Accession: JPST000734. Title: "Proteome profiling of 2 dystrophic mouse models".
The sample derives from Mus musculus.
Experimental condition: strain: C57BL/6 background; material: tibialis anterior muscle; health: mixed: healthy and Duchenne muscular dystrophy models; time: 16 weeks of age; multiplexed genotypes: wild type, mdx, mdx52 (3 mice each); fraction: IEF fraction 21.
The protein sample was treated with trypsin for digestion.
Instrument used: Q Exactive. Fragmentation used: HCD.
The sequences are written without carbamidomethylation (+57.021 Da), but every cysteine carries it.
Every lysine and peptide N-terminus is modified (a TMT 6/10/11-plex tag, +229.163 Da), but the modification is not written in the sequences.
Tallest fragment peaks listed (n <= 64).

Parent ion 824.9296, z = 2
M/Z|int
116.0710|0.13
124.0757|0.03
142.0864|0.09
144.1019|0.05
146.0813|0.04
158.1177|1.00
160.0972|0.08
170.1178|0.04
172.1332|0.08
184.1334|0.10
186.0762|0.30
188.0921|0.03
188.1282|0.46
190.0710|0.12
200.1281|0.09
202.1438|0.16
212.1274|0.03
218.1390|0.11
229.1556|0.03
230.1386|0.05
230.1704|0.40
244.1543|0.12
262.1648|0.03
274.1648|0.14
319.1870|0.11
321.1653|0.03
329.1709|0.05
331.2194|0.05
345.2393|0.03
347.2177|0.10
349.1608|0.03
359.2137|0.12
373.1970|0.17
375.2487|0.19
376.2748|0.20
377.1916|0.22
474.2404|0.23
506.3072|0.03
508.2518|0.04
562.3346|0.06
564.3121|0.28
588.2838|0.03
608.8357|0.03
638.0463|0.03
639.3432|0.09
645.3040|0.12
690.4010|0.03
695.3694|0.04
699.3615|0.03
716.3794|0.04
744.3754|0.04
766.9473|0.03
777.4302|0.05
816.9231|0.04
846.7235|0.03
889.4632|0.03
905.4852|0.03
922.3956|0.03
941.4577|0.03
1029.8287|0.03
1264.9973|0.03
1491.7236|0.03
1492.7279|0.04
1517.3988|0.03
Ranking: {"EDNGVQSQGEK": "99%"}
Protein match: Sodium channel protein type 4 subunit alpha (Scn4a, Q9ER60); Position in protein: 1779-1789; Species: Mus musculus
Ions assigned: 230.17 -> cleaved tag; 331.22 -> a1; 359.21 -> b1; 376.27 -> y1; 474.24 -> b2; 562.33 -> y3; 588.28 -> b3; 645.30 -> b4; 690.40 -> y4; 716.38 -> a5; 744.38 -> b5; 777.43 -> y5; 905.49 -> y6; 941.46 -> b7-H2O